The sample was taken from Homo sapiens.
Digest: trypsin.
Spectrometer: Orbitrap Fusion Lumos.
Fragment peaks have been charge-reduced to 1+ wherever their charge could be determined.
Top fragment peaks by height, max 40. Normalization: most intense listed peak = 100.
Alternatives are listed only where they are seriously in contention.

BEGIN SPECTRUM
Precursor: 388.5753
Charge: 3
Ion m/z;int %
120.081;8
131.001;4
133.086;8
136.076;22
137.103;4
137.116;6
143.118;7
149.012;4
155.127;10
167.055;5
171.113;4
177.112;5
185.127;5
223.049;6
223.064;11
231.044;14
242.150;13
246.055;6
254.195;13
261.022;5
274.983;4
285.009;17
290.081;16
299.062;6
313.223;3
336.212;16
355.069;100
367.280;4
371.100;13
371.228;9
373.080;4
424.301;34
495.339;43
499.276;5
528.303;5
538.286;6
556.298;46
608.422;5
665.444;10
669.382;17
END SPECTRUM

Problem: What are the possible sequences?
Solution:
* K[+8.0142]GAAYGLAGLVK[+8.0142] (prob. 0.99)

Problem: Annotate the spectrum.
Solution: 556.30 is b6, 495.34 is y5, 424.30 is y4, 136.08 is immonium Y, 669.38 is b7, 336.21 is b4, 254.20 is y2, 242.15 is internal-GLA, 155.13 is y1, 665.44 is y7, 143.12 is internal-GL-28, 538.29 is b6-18, 137.12 is y1-18, 528.30 is a6, 499.28 is b5, 608.42 is y6, 177.11 is b2-17, 185.13 is internal-LA, 367.28 is y3, 171.11 is internal-GL

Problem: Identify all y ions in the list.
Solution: y1, y2, y3, y4, y5, y6 and y7.

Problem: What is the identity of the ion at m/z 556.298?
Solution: That peak, m/z 556.298, is b6: the first 6 residues (KGAAYG), charge 1+.

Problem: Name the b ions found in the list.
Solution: b4, b5, b6 and b7.